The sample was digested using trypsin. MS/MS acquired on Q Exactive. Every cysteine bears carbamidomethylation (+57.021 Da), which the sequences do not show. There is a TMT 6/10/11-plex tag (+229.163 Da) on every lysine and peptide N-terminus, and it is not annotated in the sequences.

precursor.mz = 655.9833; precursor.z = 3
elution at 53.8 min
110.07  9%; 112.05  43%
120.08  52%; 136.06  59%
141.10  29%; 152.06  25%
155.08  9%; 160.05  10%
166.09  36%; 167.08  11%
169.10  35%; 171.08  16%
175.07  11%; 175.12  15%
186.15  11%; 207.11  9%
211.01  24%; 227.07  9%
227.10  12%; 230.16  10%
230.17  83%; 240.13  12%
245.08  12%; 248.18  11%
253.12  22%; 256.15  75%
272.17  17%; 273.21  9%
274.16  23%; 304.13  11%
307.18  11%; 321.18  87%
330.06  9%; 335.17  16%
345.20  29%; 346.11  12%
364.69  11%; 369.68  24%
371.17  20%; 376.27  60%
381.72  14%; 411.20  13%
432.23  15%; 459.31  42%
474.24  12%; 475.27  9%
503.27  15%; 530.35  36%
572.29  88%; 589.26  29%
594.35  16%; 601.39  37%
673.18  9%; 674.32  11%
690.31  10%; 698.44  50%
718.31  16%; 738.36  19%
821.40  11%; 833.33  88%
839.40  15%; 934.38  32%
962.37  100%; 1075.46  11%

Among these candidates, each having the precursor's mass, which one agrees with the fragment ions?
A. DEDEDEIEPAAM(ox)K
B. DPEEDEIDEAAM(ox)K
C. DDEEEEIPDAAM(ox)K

Pick A, DEDEDEIEPAAM(ox)K.

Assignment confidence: 0.99
What each peak is: 230.17 cleaved tag; 240.13 int(PAA); 345.20 b1; 376.27 y1; 381.72 y5^2+; 459.31 y2-CH4SO; 474.24 b2; 530.35 y3-CH4SO; 589.26 b3; 594.35 y3; 601.39 y4-CH4SO; 690.31 a4; 698.44 y5-CH4SO; 718.31 b4; 833.33 b5; 934.38 a6; 962.37 b6; 1075.46 b7